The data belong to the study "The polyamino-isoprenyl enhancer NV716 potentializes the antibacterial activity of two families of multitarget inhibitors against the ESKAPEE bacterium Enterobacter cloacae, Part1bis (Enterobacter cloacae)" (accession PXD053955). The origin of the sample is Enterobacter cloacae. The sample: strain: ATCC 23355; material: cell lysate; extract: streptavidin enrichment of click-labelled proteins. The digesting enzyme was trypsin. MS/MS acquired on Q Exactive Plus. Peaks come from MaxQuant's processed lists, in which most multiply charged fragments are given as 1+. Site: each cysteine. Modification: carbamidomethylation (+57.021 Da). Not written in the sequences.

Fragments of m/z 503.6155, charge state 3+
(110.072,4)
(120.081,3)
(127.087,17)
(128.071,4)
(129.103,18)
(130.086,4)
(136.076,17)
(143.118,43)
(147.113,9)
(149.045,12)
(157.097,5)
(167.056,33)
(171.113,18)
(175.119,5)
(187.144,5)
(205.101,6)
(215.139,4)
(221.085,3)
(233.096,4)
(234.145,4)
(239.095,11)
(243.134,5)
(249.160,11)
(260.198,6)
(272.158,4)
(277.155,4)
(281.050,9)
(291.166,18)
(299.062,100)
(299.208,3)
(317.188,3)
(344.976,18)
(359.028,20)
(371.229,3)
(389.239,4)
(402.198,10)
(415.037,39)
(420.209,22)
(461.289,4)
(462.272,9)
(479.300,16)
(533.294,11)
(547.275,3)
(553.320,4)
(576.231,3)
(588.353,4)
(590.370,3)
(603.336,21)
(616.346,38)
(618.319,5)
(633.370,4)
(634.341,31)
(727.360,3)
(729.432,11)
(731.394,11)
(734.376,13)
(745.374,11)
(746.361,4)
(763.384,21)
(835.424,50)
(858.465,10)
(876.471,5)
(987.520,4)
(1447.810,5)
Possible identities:
1) KGIYK(+43.01)LETLEGSK [possible, 45%]
2) KGIYK(+43.01)LETIEGSK [possible, 45%]
These differ only by I and L, which have the same mass.
Neutral mass: 1507.825 Da
Annotation under the best match: 147.11 -> y1, 234.15 -> y2, 291.17 -> y3, 420.21 -> y4, 533.29 -> y5, 634.34 -> y6, 763.38 -> y7, 876.47 -> y8, 299.21 -> b3, 462.27 -> b4, 633.37 -> b5, 317.19 -> b5++, 129.10 -> y1-H2O, 130.09 -> y1-NH3, 402.20 -> y4-H2O, 745.37 -> y7-H2O, 746.36 -> y7-NH3, 616.35 -> b5-NH3, 729.43 -> b6-NH3, 858.47 -> b7-NH3, 136.08 -> immonium Y